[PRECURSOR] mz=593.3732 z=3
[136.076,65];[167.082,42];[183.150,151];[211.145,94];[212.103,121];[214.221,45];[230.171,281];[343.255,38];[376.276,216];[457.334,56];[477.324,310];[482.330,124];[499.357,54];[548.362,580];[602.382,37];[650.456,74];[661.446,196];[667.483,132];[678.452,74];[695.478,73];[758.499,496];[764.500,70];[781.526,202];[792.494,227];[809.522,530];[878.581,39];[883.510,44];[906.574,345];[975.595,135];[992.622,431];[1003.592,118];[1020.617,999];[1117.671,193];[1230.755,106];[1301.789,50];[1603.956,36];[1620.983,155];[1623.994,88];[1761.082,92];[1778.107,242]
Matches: {"[+229.1629]-LRPVNPNPLATK[+229.1629]": 0.99}
Modified residues: a TMT 6/10/11-plex tag on the N-terminus and a TMT 6/10/11-plex tag on K12 | Formula: C75[13C]8H142N20[15N]2O20 | Precursor mass error: -0.1 ppm | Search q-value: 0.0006 | From protein: RNA-binding protein FXR2 (FXR2, P51116) | Organism: Homo sapiens
Peak identities: 1020.62 [b7], 548.36 [y3], 809.52 [b5], 758.50 [y5], 992.62 [a7], 906.57 [b6], 477.32 [y2], 230.17 [intact tag], 1778.11 [p], 792.49 [b5-NH3], 376.28 [y1], 781.53 [a5], 661.45 [y4], 1117.67 [b8], 183.15 [internal PL-CO], 667.48 [a4], 482.33 [b2-NH3], 212.10 [internal NP], 1003.59 [b7-NH3], 1230.76 [b9], 211.15 [internal PL], 678.45 [b4-NH3], 695.48 [b4], 499.36 [b2], 1301.79 [b10], 878.58 [a6], 343.26 [b1]

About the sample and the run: Sample species: Homo sapiens. Sample details: strain: iPSC line with NKX2-1 GFP and SFTPC tdTomato reporters; material: iPSC-derived alveolar epithelial type 2 cells; genotype: doxycycline-inducible KRAS G12D in AAVS1; extract: whole proteome; tmt mix: doxycycline vs vehicle. Digested with trypsin. Instrument for these spectra: Q Exactive HF-X. Fragments with a clear isotope pattern were recalculated as singly charged ions.